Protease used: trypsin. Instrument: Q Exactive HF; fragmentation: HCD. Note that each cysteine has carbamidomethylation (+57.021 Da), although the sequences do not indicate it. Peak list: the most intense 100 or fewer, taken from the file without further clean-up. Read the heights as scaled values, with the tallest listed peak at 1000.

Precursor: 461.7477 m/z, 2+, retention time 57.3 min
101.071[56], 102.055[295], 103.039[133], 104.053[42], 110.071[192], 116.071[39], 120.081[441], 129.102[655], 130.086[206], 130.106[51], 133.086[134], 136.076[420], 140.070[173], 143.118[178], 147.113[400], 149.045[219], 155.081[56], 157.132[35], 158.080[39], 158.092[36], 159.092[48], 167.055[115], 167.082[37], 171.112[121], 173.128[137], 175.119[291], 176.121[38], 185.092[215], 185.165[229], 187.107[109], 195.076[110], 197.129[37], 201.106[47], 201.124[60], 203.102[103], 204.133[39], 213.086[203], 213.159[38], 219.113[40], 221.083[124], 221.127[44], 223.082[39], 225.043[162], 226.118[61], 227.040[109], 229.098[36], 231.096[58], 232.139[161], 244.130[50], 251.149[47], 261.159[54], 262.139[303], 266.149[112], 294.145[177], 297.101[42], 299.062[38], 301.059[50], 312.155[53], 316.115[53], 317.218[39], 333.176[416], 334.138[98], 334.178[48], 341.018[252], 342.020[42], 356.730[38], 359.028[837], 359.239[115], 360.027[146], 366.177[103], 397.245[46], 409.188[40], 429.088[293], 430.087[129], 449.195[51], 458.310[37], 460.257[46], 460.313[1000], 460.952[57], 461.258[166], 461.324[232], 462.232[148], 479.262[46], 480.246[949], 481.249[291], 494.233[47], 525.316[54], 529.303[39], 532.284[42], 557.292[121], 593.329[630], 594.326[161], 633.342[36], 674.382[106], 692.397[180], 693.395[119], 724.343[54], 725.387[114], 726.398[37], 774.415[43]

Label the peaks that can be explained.
480.246 = y4+ | 129.102 = y1-H2O+ | 593.329 = y5+ | 120.081 = imm. F | 333.176 = y3+ | 147.113 = y1+ | 262.139 = y2+ | 102.055 = a1+ | 481.249 = y4+ iso1 | 130.086 = y1-NH3+ | 213.086 = b2-H2O+ | 692.397 = y6+ | 462.232 = y4-H2O+ | 693.395 = y6+ iso1 | 674.382 = y6-H2O+ | 203.102 = a2+ | 334.138 = internal FAD | 231.096 = b2+ | 312.155 = b3-H2O+ | 130.106 = y1-H2O+ iso1 | 244.130 = y2-H2O+ | 334.178 = y3+ iso1

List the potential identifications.
ETVIFADK - secure

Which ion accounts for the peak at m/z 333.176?
The ion y3+ gives the peak at m/z 333.176; it corresponds to the last 3 residues (ADK), charge 1+.